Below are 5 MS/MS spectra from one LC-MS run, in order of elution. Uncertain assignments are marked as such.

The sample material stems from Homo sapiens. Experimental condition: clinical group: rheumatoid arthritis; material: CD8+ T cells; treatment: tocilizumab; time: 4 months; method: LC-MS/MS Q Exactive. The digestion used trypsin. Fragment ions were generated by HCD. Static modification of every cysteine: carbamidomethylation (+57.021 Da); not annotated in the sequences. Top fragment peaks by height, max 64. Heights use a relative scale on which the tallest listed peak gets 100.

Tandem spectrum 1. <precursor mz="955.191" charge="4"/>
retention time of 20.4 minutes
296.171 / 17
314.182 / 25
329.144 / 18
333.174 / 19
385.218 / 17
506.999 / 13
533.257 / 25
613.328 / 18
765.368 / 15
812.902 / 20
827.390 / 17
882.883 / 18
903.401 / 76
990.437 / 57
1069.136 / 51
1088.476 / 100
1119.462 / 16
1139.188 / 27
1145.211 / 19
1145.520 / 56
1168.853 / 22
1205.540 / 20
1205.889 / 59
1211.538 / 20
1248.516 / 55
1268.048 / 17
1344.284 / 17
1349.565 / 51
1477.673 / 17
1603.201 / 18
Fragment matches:
296.17,b3-H2O
314.18,b3
329.14,int QAE
333.17,y3
385.22,b4
533.26,y5
613.33,b6
882.88,y17++
903.40,y9
990.44,y10
1069.14,y30+++
1088.48,y21++
1119.46,y11
1168.85,y33+++
1211.54,y34+++
1248.52,y12
1349.57,y13
1477.67,y14
1603.20,y30++
Candidate sequences: {"GKQAEVAN[Deamidated]QETKEDLPAENGETKTEESPASDEAGEK": "very weak", "GKQAEVANQETKEDLPAENGETKTEESPASDEAGEK as its M+1 isotope": "very weak", "GKQAEVANQ[Deamidated]ETKEDLPAENGETKTEESPASDEAGEK": "very weak"}
Protein's organism: Homo sapiens

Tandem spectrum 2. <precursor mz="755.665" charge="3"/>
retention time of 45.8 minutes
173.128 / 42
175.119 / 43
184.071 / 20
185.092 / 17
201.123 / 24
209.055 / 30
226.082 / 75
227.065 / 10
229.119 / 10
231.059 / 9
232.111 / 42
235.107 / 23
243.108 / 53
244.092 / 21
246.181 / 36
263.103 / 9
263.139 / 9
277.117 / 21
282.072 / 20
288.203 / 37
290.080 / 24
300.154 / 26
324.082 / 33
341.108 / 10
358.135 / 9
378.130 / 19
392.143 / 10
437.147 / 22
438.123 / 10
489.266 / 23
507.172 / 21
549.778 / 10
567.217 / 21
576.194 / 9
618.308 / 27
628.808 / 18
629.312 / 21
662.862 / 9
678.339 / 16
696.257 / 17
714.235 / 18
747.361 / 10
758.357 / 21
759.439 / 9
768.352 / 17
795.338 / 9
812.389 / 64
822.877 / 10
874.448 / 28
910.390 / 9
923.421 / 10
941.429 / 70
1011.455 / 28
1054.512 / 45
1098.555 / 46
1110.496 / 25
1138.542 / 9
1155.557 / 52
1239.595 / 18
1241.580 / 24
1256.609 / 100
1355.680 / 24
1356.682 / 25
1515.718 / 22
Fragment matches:
173.13,int VT-CO
201.12,int VT
226.08,b2-NH3
229.12,int EV
231.06,int DD
235.11,int DF-CO
243.11,b2
244.09,int QD
246.18,y2
263.10,int DF
277.12,int FE
290.08,int EC
300.15,int LEG
341.11,b3-NH3
358.14,b3
378.13,int DDF
392.14,int DFE
437.15,int FEC
489.27,y4
507.17,int DDFE
618.31,y5
628.81,y11++
629.31,y11++ M+1
678.34,y12++
758.36,y13++
812.39,y7
822.88,y14++
923.42,y8-H2O
941.43,y8
1054.51,y9
1138.54,y10-NH3
1155.56,y10
1256.61,y11
1355.68,y12
1356.68,y12 M+1
1515.72,y13
Candidate sequences: {"NQDDFECVTTLEGHENEVK as its M+1 isotope": "strong"}
Share of listed intensity explained: 64% | Protein's organism: Homo sapiens | Order taken from the database: N1-Q2, D4-F5, G13-H14, N16-E17, V18-K19

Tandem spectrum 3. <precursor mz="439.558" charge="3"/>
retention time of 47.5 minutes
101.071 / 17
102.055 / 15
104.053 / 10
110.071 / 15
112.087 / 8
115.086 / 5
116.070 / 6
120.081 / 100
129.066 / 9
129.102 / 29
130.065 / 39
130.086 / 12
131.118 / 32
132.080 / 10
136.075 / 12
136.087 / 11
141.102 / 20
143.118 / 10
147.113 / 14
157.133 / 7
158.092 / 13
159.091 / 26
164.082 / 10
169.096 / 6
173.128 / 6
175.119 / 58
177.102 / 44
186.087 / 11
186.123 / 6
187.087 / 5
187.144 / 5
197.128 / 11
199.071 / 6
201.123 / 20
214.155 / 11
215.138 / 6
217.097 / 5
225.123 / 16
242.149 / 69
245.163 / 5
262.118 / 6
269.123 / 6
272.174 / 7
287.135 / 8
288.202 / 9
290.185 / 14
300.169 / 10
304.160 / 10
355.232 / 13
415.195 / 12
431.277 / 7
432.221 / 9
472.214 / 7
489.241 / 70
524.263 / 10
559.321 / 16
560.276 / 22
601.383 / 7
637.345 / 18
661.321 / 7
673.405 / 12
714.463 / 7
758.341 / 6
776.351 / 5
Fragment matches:
101.07,immonium Q
102.06,immonium E
112.09,immonium R-NH3
158.09,y1-NH3
159.09,immonium W
175.12,y1
214.16,a2
225.12,b2-NH3
242.15,b2
287.14,y2-NH3
304.16,y2
355.23,b3
415.20,y3-NH3
432.22,y3
472.21,y4-NH3
489.24,y4
560.28,y5
661.32,y6
758.34,y7-H2O
776.35,y7
Candidate sequences: {"LQIWDTAGQER": "weak", "LQLWDTAGQER": "very weak", "IQIWDTAGQER": "very weak", "IQLWDTAGQER": "very weak"}
Mass alone cannot separate the I and L versions.

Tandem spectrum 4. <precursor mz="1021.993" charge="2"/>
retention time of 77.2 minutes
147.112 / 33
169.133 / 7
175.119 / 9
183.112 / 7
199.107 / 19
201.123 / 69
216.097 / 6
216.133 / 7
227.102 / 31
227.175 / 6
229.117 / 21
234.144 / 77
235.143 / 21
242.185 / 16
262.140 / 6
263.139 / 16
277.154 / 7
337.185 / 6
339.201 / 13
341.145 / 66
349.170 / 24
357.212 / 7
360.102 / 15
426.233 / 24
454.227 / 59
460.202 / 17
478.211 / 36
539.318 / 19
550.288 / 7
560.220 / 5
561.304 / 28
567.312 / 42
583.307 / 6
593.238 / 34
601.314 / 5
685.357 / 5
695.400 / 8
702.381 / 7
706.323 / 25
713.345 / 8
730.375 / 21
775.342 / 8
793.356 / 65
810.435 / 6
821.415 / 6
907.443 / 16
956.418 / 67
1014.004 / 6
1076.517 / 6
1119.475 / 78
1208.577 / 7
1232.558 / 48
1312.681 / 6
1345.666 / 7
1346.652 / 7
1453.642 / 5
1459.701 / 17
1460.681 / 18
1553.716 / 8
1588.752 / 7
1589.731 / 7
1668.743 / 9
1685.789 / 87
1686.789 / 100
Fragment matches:
147.11,y1
199.11,int PE-CO
201.12,a2
216.13,y2-H2O
227.10,int PE
227.18,int LL
229.12,b2
234.14,y2
242.19,int LK
277.15,int LY
339.20,b3-H2O
341.15,int PEN
349.17,y3
357.21,b3
360.10,int DED
454.23,int PENL
460.20,y4-H2O
478.21,y4
567.31,int PENLL
583.31,b5
593.24,y5
706.32,y6
730.38,int PENLLY
775.34,y7-H2O
793.36,y7
810.44,b7
907.44,y15++
956.42,y8
1119.48,y9
1232.56,y10
1459.70,y12
1668.74,y14-NH3
1685.79,y14
1686.79,y14 M+1
Candidate sequences: {"DLKPENLLYYSLDEDSK as its M+1 isotope": "strong"}
Share of listed intensity explained: 80% | Protein's organism: Homo sapiens | Order taken from the database: D1-L2, P4-E5, N6-L7

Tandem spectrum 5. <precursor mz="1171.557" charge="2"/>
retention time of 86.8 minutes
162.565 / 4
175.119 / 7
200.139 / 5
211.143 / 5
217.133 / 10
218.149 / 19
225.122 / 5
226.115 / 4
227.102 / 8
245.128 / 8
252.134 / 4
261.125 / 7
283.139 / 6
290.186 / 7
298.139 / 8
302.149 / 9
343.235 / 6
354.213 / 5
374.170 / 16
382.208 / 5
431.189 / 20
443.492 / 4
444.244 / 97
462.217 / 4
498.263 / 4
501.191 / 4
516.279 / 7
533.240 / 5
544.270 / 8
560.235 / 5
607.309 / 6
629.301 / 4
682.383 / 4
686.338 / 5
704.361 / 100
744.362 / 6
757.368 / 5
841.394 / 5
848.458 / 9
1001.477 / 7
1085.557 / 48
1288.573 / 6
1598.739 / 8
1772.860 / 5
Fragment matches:
200.14,y2-H2O
217.13,int PF-CO
218.15,y2
227.10,int PE
245.13,int PF
261.13,int PY
283.14,int PQG
298.14,int PEA
302.15,b3
374.17,int PFE
382.21,int PQGV
431.19,b4
444.24,y4
516.28,a5
544.27,b5
607.31,y5
686.34,y6-H2O
704.36,y6
744.36,b7
1085.56,y10
Candidate sequences: {"GPFELEAFYSDPQGVPYPEAK as its M+1 isotope": "strong"}
Share of listed intensity explained: 76% | Protein's organism: Homo sapiens | Order taken from the database: G1-F3, E6-A7, F8-D11, P12-V15, P18-E19, A20-K21